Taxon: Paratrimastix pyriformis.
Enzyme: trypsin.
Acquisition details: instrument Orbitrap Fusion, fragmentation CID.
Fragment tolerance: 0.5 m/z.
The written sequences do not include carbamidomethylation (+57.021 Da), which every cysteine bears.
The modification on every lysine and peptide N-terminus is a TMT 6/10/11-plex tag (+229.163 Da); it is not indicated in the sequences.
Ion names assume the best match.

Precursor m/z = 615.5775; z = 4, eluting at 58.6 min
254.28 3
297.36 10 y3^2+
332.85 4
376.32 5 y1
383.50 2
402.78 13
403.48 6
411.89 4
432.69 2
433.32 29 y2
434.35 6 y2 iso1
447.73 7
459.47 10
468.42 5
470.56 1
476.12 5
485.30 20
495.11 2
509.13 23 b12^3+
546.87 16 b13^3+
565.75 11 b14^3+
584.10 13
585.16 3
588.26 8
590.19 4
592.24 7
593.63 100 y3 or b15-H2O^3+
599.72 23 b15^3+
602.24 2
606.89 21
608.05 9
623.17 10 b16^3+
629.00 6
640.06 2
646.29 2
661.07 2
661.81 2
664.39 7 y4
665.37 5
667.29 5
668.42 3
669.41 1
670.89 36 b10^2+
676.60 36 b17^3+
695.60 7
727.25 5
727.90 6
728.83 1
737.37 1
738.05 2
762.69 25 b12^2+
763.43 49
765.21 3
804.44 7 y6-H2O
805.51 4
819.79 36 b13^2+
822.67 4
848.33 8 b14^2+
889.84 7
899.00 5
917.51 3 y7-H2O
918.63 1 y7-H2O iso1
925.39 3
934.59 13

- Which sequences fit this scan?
  * TTVHHYSGNNLALGTACGK, 0.99

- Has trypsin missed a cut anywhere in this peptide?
  No.

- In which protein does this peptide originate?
  60S ribosomal protein L30 (PAPYR_9459, A0ABQ8UCE6), residues 71 to 89.

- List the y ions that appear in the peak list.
  y1, y2, y3 and y4.